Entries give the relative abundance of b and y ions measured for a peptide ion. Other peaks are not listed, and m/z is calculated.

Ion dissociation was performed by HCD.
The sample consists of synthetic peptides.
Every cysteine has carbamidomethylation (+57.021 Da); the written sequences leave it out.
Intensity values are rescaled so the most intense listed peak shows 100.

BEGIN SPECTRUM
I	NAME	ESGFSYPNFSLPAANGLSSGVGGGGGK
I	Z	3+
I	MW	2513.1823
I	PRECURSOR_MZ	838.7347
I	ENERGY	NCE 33
idx	m/e	RelativeIntensity [%]	Ion
1	147.113	67	y_1
2	261.156	48	y_3
3	274.103	18	b_3
4	375.199	13	y_5
5	432.220	39	y_6
6	588.310	13	y_8
7	675.342	26	y_9
8	762.374	100	y_10
9	875.458	16	y_11
10	932.480	20	y_12
11	1046.522	17	y_13
12	1285.650	23	y_16
END SPECTRUM

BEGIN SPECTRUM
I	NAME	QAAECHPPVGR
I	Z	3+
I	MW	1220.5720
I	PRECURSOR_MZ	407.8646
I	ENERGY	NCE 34
idx	m/e	RelativeIntensity [%]	Ion
1	175.119	14	y_1
2	200.103	3	b_2
3	214.634	10	y_4^2
4	232.140	5	y_2
5	263.161	26	y_5^2
6	331.209	5	y_3
7	331.690	7	y_6^2
8	411.706	5	y_7^2
9	428.262	47	y_4
10	525.314	100	y_5
11	662.373	6	y_6
END SPECTRUM

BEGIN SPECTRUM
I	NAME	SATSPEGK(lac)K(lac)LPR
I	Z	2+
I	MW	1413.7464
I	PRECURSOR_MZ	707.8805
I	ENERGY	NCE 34
idx	m/e	RelativeIntensity [%]	Ion
1	159.076	14	b_2
2	175.119	5	y_1
3	260.124	8	b_3
4	272.172	23	y_2
5	347.156	2	b_4
6	385.256	9	y_3
7	421.758	1	y_6^2
8	444.209	1	b_5
9	486.280	1	y_7^2
10	534.806	53	y_8^2
11	573.251	1	b_6
12	578.322	7	y_9^2
13	585.372	12	y_4
14	785.488	5	y_5
15	842.509	37	y_6
16	971.552	19	y_7
17	1030.505	1	b_9
18	1068.605	100	y_8
19	1143.589	1	b_10
20	1155.637	20	y_9
21	1256.684	7	y_10
END SPECTRUM

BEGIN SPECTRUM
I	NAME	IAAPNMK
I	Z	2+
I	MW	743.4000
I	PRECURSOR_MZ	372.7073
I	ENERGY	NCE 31
idx	m/e	RelativeIntensity [%]	Ion
1	147.113	29	y_1
2	185.128	62	b_2
3	245.128	5	y_4^2
4	256.166	9	b_3
5	278.153	8	y_2
6	280.647	2	y_5^2
7	392.196	10	y_3
8	467.261	1	b_5
9	489.249	67	y_4
10	560.286	80	y_5
11	598.302	3	b_6
12	631.323	100	y_6
END SPECTRUM

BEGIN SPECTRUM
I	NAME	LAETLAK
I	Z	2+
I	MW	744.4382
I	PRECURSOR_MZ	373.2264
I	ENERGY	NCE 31
idx	m/e	RelativeIntensity [%]	Ion
1	147.113	14	y_1
2	185.128	37	b_2
3	216.644	1	y_4^2
4	218.150	25	y_2
5	314.171	3	b_3
6	331.234	11	y_3
7	415.219	10	b_4
8	432.282	23	y_4
9	528.303	1	b_5
10	561.324	66	y_5
11	632.361	100	y_6
END SPECTRUM

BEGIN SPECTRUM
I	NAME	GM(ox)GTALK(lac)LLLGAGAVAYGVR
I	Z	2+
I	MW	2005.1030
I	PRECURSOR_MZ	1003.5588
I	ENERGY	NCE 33
idx	m/e	RelativeIntensity [%]	Ion
1	175.119	62	y_1
2	494.272	12	y_4
3	792.436	42	y_8
4	863.473	19	y_9
5	920.495	100	y_10
6	1033.579	66	y_11
7	1146.663	74	y_12
8	1259.747	61	y_13
9	1459.863	38	y_14
10	1572.947	13	y_15
END SPECTRUM